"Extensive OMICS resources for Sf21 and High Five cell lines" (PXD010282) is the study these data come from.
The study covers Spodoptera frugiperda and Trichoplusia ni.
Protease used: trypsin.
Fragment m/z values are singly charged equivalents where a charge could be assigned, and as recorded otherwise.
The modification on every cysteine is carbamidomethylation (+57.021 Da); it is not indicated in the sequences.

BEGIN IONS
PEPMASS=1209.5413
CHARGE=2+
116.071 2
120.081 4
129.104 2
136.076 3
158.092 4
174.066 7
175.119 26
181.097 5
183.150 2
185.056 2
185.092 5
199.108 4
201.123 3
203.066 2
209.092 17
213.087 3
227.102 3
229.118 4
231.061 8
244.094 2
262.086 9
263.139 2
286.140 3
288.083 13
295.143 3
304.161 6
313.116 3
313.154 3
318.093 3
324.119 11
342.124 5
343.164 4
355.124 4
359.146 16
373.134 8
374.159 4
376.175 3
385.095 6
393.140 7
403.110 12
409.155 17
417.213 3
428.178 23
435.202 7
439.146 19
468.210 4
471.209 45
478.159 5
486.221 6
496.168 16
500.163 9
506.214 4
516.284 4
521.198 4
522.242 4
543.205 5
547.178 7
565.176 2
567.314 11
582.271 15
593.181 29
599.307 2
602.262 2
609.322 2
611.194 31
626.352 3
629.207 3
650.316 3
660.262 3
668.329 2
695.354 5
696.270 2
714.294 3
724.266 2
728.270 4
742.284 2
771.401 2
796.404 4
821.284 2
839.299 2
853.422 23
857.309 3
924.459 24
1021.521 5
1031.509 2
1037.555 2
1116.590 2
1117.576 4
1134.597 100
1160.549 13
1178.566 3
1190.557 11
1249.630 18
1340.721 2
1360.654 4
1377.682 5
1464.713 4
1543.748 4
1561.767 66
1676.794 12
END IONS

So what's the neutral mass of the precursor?
2417.068 Da, where the mass equals 2 times (m/z − 1.00728).

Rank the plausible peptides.
EPDDGDIDPSQDPIAGTIFMER (99%)

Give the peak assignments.
imm F 120.081, y1-NH3 158.092, y1 175.119, int(PS) 185.092, a2 199.108, int(DI-CO) 201.123, int(DD-CO) 203.066, b2-H2O 209.092, int(PD) 213.087, b2 227.102, int(DI) 229.118, int(DD) 231.061, int(QD) 244.094, int(GDI) 286.140, int(DDG) 288.083, y2 304.161, b3-H2O 324.119, int(DDGD) 403.110, int(DPSQ) 428.178, y3 435.202, b4-H2O 439.146, b5-H2O 496.168, int(PDDGD) 500.163, y4 582.271, b6-H2O 611.194, b6 629.207, y5 695.354, a7 714.294, b7 742.284, y6 796.404, b8-H2O 839.299, y7 853.422, b8 857.309, y8 924.459, y10-H2O 1116.590, y10-NH3 1117.576, y10 1134.597, y11 1249.630, y12-NH3 1360.654, y12 1377.682, y13 1464.713, y14-H2O 1543.748, y14 1561.767, y15 1676.794

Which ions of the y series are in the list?
y1, y2, y3, y4, y5, y6, y7, y8, y10, y11, y12, y13, y14 and y15.